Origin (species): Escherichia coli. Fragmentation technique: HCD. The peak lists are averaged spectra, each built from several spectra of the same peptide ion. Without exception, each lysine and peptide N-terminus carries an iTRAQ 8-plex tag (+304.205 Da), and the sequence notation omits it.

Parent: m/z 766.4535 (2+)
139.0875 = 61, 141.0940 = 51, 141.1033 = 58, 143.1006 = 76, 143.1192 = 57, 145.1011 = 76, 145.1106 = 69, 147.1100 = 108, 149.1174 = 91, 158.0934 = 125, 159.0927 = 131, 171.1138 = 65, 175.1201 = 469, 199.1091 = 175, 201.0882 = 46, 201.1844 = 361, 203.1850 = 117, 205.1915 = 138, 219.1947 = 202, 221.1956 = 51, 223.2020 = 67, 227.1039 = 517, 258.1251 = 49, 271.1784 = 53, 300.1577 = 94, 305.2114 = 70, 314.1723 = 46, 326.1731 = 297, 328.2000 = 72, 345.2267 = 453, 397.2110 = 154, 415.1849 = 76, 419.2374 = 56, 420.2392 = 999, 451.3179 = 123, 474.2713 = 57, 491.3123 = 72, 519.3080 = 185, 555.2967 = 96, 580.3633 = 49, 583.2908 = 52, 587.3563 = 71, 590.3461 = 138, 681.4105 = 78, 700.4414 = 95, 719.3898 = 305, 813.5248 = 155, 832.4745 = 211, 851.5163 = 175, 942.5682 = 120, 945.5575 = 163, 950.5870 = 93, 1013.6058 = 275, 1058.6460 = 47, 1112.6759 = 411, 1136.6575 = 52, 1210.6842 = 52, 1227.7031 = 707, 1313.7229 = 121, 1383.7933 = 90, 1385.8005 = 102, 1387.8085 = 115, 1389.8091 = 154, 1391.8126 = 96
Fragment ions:
- y1, 175.1201
- y3, 345.2267
- y4, 474.2713
- y5, 587.3563
- y6, 700.4414
- y7, 813.5248
- y8, 942.5682
- y9, 1013.6058
- y10, 1112.6759
- b1, 420.2392
- b2, 519.3080
- b3, 590.3461
- b4, 719.3898
- b5, 832.4745
- b6, 945.5575
- b7, 1058.6460
- y1-NH3, 158.0934
- y2-NH3, 271.1784
- y3-NH3, 328.2000
- a2, 491.3123
- int VA-CO, 143.1192
- int VA, 171.1138
- int AE, 201.0882
- int VAE, 300.1577
- int AEI, 314.1723
- whole tag, 305.2114
Potential peptides:
* DVAEILLEGLR: 99%
Theoretical neutral mass: 1530.8924 Da; Protein: Glutamine--fructose-6-phosphate aminotransferase [isomerizing] (glmS, P17169); Protein positions: 12-22; Order not fixed by the main ion series: G9-L10